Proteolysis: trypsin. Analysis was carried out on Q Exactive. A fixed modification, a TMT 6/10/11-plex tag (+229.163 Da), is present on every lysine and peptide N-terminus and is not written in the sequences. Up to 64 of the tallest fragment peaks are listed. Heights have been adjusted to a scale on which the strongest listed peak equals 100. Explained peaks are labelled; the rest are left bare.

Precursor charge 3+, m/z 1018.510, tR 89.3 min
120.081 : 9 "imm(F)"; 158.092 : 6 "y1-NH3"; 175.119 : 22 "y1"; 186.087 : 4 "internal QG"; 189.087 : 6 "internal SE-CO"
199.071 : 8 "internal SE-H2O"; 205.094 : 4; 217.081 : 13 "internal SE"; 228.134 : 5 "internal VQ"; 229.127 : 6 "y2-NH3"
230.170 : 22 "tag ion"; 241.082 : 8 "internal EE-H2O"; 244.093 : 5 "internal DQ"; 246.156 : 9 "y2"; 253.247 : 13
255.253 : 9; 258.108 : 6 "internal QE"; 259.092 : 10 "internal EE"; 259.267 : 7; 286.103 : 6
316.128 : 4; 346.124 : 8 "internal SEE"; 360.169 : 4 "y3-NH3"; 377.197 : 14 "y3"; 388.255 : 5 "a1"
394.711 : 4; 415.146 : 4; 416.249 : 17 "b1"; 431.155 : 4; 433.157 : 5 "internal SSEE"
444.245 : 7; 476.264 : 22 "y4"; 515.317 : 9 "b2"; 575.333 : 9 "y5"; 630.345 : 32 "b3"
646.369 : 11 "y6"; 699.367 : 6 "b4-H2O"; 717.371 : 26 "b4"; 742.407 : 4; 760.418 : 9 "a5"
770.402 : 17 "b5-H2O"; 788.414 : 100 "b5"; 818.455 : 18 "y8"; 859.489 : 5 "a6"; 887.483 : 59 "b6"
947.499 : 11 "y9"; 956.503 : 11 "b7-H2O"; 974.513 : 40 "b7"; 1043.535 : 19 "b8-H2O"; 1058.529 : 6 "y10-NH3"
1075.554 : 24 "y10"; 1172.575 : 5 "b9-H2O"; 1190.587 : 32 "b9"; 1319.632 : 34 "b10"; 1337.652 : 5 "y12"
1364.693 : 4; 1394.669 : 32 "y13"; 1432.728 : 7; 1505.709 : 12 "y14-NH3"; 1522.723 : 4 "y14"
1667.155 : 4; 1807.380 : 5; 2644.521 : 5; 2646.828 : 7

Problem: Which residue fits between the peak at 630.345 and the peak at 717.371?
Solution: Taking the difference yields 87.026, in agreement with serine (S), residue mass 87.032.

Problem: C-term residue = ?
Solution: Residue: arginine (R).

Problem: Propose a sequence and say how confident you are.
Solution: WVDSAVSSEELVQGFDQETAAVVMAR
Probability: 0.99

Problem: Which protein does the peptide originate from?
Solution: Protein transport protein SEC23 (KIW84_052933, A0A9D4WRD7, Pisum sativum), residues 502 to 527.

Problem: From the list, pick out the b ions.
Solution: b1, b2, b3, b4, b5, b6, b7, b9 and b10.

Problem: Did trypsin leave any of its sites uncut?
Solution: Zero missed sites.

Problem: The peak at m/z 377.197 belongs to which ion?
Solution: That peak, m/z 377.197, is y3: the last 3 residues (MAR), charge 1+.